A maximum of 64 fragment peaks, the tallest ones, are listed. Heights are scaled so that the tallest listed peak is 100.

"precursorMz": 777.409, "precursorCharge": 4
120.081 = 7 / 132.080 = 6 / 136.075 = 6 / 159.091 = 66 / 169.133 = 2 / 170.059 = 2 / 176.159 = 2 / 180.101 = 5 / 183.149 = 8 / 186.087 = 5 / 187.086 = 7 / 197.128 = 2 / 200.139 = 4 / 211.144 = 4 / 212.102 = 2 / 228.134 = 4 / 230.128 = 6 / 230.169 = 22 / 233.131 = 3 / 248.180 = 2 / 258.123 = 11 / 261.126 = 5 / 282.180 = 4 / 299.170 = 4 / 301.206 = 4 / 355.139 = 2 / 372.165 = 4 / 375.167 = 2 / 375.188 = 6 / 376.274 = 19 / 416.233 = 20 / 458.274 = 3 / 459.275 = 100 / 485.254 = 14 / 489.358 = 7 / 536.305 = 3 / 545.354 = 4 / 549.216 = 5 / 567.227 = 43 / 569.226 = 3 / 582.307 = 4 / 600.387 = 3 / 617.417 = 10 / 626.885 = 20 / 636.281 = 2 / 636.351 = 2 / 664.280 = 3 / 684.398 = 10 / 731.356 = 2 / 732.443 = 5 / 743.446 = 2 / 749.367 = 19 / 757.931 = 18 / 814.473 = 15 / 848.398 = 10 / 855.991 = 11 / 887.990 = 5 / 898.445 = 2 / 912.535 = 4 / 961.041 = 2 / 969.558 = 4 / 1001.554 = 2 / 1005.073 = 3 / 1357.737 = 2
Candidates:
1. [+229.1629]-ADC[+47.9847]PIAWANLM[+15.9949]LFDYK[+229.1629]DQLK[+229.1629]	strong, 90%
Mods: a TMT 6/10/11-plex tag on the N-terminus, trioxidation on C3, oxidation on M11, a TMT 6/10/11-plex tag on K16 and a TMT 6/10/11-plex tag on K20 | Formula: C132[13C]12H223N28[15N]3O40S2 | Monoisotopic mass: 3105.6124 Da | Explained intensity: 66% | Bond coverage: 16 of 19 | Neutral mass: 3105.607 Da | Order not fixed by the main ion series: I5-A6, W7-A8, N9-L10
Annotation: {"immonium W": 159.091, "b3": 567.227, "cleaved tag": 230.169, "b2": 416.233, "y6²⁺": 626.885, "y1": 376.274, "y8²⁺": 757.931, "y9²⁺": 814.473, "internal-AW": 258.123, "y10-CH4SO²⁺": 855.991, "b6": 848.398, "y7²⁺": 684.398, "y3": 617.417, "internal-PI-CO": 183.149, "y2": 489.358, "immonium F": 120.081, "internal-AW-CO": 230.128, "immonium Y": 136.075, "internal-AN": 186.087, "y4": 732.443, "b3-H2O": 549.216, "internal-LM[+15.9949]": 261.126, "y10²⁺": 887.990, "internal-PI": 211.144, "y12-CH4SO²⁺": 969.558, "y5²⁺": 545.354, "internal-NL-CO": 200.139, "internal-ANL": 299.170, "internal-WAN": 372.165, "internal-NL": 228.134, "internal-PIA": 282.180, "b1": 301.206, "internal-LM[+15.9949]-CO": 233.131, "y3-NH3": 600.387, "b4": 664.280, "internal-DYK[+229.1629]": 636.351, "internal-NLM[+15.9949]": 375.167, "a4": 636.281, "y12²⁺": 1001.554}

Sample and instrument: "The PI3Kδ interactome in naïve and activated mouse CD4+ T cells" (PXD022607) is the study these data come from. Sample organism: Mus musculus. The digest was prepared with trypsin. MS/MS on Q Exactive Plus, fragmentation by HCD.